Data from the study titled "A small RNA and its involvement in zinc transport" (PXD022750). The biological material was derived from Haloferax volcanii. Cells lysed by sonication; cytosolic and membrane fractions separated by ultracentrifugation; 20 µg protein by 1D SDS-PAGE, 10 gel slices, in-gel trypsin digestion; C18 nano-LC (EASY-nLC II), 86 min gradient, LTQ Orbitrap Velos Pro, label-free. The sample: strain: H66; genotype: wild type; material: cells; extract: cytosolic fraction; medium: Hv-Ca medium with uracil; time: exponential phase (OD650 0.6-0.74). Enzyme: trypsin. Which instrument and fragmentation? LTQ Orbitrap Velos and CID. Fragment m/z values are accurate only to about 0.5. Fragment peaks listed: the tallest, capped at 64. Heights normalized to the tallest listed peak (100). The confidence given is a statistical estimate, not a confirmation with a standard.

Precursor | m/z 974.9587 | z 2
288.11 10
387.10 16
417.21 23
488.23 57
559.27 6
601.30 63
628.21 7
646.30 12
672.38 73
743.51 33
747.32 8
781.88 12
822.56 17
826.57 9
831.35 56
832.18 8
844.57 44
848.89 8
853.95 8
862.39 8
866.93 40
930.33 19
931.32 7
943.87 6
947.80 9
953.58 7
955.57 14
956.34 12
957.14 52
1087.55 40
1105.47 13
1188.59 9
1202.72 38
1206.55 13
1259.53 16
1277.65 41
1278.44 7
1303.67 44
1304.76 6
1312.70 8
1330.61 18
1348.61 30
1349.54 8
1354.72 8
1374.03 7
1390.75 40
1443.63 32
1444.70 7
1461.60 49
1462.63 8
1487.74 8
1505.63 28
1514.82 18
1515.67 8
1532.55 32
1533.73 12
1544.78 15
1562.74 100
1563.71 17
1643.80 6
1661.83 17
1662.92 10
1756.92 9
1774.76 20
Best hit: DTAVGDSTDDQTAALAELR
How sure: 0.99
Modified residues: none
Mass error: +0.4 ppm
Neutral mass: 1947.903 Da
Order taken from the database: D1-T2, D10-Q11, E17-L18
Identified fragments:
- y15, 1562.74
- y6, 672.38
- y5, 601.30
- y4, 488.23
- y16²⁺, 831.35
- b15, 1461.60
- y8, 844.57
- y12, 1303.67
- b13, 1277.65
- y17²⁺, 866.93
- y13, 1390.75
- y10, 1087.55
- y11, 1202.72
- y7, 743.51
- b15-H2O, 1443.63
- b16, 1532.55
- b14, 1348.61
- y14, 1505.63
- y3, 417.21
- b18, 1774.76
- b16-H2O, 1514.82
- b14-H2O, 1330.61
- y16, 1661.83
- y15 isotope, 1563.71
- y16-H2O²⁺, 822.56
- b4, 387.10
- b13-H2O, 1259.53
- y15-H2O, 1544.78
- y9-NH3, 955.57
- b12, 1206.55
- b11, 1105.47
- y15²⁺, 781.88
- b16 isotope, 1533.73
- b7, 646.30
- b3 or y2, 288.11
- y16 isotope, 1662.92
- b18-H2O, 1756.92
- y8-H2O, 826.57
- b12-H2O, 1188.59
- b8, 747.32
- b9, 862.39
- b15 isotope, 1462.63
- y14-H2O, 1487.74
- b14 isotope, 1349.54
- b7-H2O, 628.21
- b6, 559.27
- y12 isotope, 1304.76